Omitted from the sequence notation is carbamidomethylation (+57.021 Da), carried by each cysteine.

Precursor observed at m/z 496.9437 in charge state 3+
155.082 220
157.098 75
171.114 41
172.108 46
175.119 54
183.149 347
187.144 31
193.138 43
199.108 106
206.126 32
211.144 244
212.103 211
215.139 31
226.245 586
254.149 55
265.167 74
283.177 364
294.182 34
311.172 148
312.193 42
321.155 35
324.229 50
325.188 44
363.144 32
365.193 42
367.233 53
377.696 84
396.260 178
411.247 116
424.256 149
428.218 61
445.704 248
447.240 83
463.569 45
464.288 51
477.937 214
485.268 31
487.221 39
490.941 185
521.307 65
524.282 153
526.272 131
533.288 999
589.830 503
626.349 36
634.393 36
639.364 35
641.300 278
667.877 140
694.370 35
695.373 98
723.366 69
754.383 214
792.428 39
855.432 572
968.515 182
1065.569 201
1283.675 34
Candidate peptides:
1) GPGVLPITIDDHVR | high, 99%
Modifications: none | Elemental formula: C66H109N19O20 | Precursor error: -0.2 ppm | Backbone bonds with an ion: 12 of 13 | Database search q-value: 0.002
Assigned peaks: b2+ at 155.082 | internal-GV at 157.098 | y1+ at 175.119 | internal-LP-CO at 183.149 | internal-IT-CO at 187.144 | y3++ at 206.126 | internal-LP at 211.144 | b3+ at 212.103 | internal-IT at 215.139 | internal-PGV at 254.149 | a4+ at 283.177 | internal-PIT-H2O at 294.182 | b4+ at 311.172 | internal-PIT at 312.193 | y5++ at 321.155 | internal-LPI at 324.229 | internal-PGVL at 367.233 | y6++ at 377.696 | a5+ at 396.260 | y3+ at 411.247 | b5+ at 424.256 | y7++ at 428.218 | internal-PGVLP at 464.288 | y13+++ at 477.937 | p-H2O+++ at 490.941 | b6+ at 521.307 | y9-H2O++ at 524.282 | y4+ at 526.272 | y9++ at 533.288 | y10++ at 589.830 | b7+ at 634.393 | y11++ at 639.364 | y5+ at 641.300 | y12++ at 667.877 | y6+ at 754.383 | y7+ at 855.432 | y8+ at 968.515 | y9+ at 1065.569

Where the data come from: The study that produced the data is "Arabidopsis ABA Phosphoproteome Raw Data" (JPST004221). This sample is of Arabidopsis thaliana origin. Sample details: strain: Col-0; genotype: wild type; material: shoot; treatment: abscisic acid (ABA); dose: 50 µM; time: 90 min; extract: phosphopeptide enrichment (HAMMOC). The protein sample was treated with trypsin for digestion. These are HCD spectra acquired on Q Exactive.